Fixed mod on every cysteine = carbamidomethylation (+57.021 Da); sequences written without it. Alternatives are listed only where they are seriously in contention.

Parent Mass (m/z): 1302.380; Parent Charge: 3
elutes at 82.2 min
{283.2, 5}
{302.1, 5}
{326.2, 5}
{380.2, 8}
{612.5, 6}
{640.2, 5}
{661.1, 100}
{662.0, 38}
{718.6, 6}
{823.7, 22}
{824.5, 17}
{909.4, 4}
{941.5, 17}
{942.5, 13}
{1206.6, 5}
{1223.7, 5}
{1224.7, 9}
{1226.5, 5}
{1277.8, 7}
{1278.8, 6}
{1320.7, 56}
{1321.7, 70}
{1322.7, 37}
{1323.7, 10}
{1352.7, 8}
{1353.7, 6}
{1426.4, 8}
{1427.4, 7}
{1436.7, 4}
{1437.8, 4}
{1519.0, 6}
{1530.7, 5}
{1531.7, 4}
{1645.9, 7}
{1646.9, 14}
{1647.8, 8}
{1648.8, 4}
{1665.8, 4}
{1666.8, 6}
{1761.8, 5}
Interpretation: VMAINLAGVGKPSLPSEPVVALDPIDPPGKPEVIN(deam)ITR
Probability: 55%
Also possible: VMAIN(deam)LAGVGKPSLPSEPVVALDPIDPPGKPEVINITR, probability 5%
Same sequence; the site is what is uncertain.
Neutral mass: 3904.118 Da
Assignments, taking the likeliest candidate: b3 302.1, y12++ 661.1, y15++ or b17-H2O++ 823.7, b10-NH3 909.4, y11-H2O 1206.6, y11 1224.7, y24++ 1277.8, y12 1321.7, y12 isotope 1322.7, y27++ 1426.4, y13 1436.7, y13 isotope 1437.8, y29++ 1519.0, b31++ 1530.7, y15 1646.9

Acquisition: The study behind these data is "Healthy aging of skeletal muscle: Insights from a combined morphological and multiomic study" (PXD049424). This one is from Homo sapiens. Recorded for this sample: material: skeletal muscle biopsy; clinical group: healthy (no neuromuscular disorder); extract: whole tissue protein lysate, tryptic digest. Digestion was done with trypsin. Spectra were acquired by HCD fragmentation; the instrument was Orbitrap Fusion Lumos. Low-resolution MS/MS; allow 0.5 m/z on fragment masses.